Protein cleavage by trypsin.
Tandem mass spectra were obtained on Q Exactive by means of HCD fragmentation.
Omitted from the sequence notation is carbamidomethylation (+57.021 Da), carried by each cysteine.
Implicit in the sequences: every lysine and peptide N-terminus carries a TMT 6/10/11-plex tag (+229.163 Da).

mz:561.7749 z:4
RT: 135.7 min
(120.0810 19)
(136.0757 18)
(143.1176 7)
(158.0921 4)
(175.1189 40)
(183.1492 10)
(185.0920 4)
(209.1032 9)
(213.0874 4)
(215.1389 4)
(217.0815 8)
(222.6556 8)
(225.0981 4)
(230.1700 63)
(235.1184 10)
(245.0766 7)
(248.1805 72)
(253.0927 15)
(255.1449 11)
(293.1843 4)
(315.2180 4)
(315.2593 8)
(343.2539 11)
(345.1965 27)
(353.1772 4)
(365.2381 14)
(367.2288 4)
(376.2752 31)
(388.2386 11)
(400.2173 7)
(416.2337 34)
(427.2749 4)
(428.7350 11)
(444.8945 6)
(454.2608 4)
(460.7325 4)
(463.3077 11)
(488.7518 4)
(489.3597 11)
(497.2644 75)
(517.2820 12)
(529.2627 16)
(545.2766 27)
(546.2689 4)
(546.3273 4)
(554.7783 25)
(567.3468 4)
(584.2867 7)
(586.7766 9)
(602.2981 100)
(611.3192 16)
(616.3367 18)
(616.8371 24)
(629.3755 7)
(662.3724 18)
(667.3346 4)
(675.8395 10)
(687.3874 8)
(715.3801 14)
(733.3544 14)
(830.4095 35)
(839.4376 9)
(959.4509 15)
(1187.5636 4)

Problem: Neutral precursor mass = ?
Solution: Multiplying (m/z − 1.00728) by 4 gives a neutral mass of 2243.070 Da.

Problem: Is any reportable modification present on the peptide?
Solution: Yes. What should be reported: oxidation on M13.

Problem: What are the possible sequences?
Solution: DAEGLDEIDHAEM[Oxidation]ELRR
Match probability: 0.99
Other candidates: n/a

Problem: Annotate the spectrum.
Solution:
158.0921 y1-NH3
175.1189 y1
222.6556 y3(2+)
230.1700 intact tag
345.1965 b1
353.1772 y8(3+)
388.2386 a2
416.2337 b2
427.2749 y3-NH3
428.7350 y7-CH4SO(2+)
460.7325 y7(2+)
497.2644 y8-CH4SO(2+)
517.2820 a3
529.2627 y8(2+)
545.2766 b3
546.2689 internal M[Oxidation]ELR
554.7783 y9-CH4SO(2+)
584.2867 b4-H2O
586.7766 y9(2+)
602.2981 b4
687.3874 a5
715.3801 b5
830.4095 b6
959.4509 b7
1187.5636 b9